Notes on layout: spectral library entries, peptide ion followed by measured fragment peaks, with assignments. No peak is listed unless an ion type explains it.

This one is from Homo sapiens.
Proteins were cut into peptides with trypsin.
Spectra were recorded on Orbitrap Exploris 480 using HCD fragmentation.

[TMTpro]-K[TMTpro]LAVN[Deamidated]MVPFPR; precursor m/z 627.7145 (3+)
112.087 52 imm(R-17)
120.081 235 imm(F)
158.093 47 y1-17
175.119 144 y1
255.145 425 y2-17
272.172 118 y2
305.215 170 whole tag
369.263 79 b1^2
425.804 47 b2^2
461.323 103 b3^2
499.265 81 y4-17
510.858 52 b4^2
516.293 257 y4
568.369 106 b5^2
633.890 138 b6^2
683.423 46 b7^2
746.402 999 y6
844.403 52 y7-17
861.429 299 y7
1031.532 53 y9
1144.620 62 y10
Reliability: 0.99

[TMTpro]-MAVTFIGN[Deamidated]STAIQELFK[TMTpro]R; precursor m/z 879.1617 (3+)
120.081 999 imm(F)
175.119 227 y1
249.124 50 int(TF)
305.215 291 whole tag
408.260 113 a1
436.255 366 b1
507.293 329 b2
606.361 203 b3
689.398 81 b4-18
707.408 229 b4
748.944 52 y10^2
836.465 86 b5-18
854.479 200 b5
867.575 52 y4
967.554 65 b6
1496.883 168 y10
1668.919 194 y12
1782.006 77 y13
Reliability: 0.98

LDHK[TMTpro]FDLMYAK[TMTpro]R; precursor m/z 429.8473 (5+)
110.071 823 imm(H)
112.087 48 imm(R-17)
120.081 262 imm(F)
136.076 630 imm(Y)
158.093 67 y1-17
175.119 380 y1
201.123 56 a2
207.113 70 int(YA-28)
225.098 61 int(DH-28)
235.108 41 int(YA)
253.093 231 int(DH)
263.103 46 int(FD)
304.213 64 y2^2
305.215 522 whole tag
339.733 269 y3^2
348.167 86 b3-18
366.178 231 b3
399.743 212 b4^2
412.750 60 y4-17^2
421.264 999 y4^2
473.277 104 b5^2
486.785 327 y5^2
521.786 99 b6-18^2
530.791 571 b6^2
587.332 87 b7^2
590.394 45 y2-17
695.405 225 int(K[TMTpro]FD)
Reliability: 0.99

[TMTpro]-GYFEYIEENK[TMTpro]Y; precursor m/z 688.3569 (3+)
120.081 345 imm(F)
136.076 999 imm(Y)
182.081 24 y1
215.139 38 int(IE-28)
231.098 19 int(EE-28)
241.082 42 int(EE-18)
243.134 50 int(IE)
249.160 55 int(YI-28)
259.093 25 int(EE)
277.118 29 int(FE)
277.155 21 int(YI)
305.214 238 whole tag
362.235 71 b1
497.305 37 a2
525.299 223 b2
547.353 38 int(NK[TMTpro])
614.383 85 y2
644.374 69 a3
672.367 248 b3
676.397 34 int(ENK[TMTpro])
711.400 16 y3-17
728.425 69 y3
773.415 106 a4
801.409 757 b4
805.438 24 int(EENK[TMTpro])
857.469 38 y4
936.478 97 a5
964.473 232 b5
969.486 18 y5-17
986.512 37 y5
1077.559 17 b6
Reliability: 0.99